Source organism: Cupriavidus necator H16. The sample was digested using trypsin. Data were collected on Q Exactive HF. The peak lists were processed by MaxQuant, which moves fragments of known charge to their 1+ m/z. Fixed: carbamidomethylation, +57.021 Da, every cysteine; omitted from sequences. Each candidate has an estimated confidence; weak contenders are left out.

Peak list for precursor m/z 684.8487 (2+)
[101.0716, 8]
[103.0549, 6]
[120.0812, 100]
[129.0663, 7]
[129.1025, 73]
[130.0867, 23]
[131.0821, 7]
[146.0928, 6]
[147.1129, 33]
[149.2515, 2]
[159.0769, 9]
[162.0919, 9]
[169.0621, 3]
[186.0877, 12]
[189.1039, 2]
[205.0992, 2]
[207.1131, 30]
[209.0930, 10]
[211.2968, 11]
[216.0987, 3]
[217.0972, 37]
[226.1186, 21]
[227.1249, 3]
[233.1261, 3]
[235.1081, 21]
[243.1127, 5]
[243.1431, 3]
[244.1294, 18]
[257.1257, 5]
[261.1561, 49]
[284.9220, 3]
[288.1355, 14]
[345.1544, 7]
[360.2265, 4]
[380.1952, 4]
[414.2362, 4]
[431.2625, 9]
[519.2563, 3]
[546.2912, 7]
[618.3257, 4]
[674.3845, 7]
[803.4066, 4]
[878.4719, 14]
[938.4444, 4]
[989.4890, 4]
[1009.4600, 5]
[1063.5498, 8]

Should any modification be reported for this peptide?
No, none to report.

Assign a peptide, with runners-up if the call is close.
FSAGQGFKDAVNK
ID confidence: 99%

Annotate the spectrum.
120.0812: F immonium
129.1025: y(1)-H2O
261.1561: y(2)
217.0972: b(2)-H2O
147.1129: y(1)
207.1131: a(2)
130.0867: y(1)-NH3
235.1081: b(2)
244.1294: y(2)-NH3
878.4719: y(8)
288.1355: b(3)-H2O
186.0877: int(GQ)
431.2625: y(4)
159.0769: int(SA)
101.0716: Q immonium
1063.5498: y(10)
546.2912: y(5)
129.0663: int(AG)
674.3845: y(6)
345.1544: b(4)-H2O
131.0821: int(SA-CO)
257.1257: int(AGQ)
1009.4600: b(10)
360.2265: y(3)
414.2362: y(4)-NH3
989.4890: y(9)-NH3
938.4444: b(9)
243.1431: y(2)-H2O
216.0987: int(SAG)
205.0992: int(GF)

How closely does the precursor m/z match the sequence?
The calculated m/z is 684.8490, so the error is -0.4 ppm.

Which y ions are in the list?
y1, y2, y3, y4, y5, y6, y8 and y10.

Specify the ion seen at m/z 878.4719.
The m/z 878.4719 peak is y(8), meaning the last 8 residues (GFKDAVNK), charge 1+.

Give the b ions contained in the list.
b2, b9 and b10.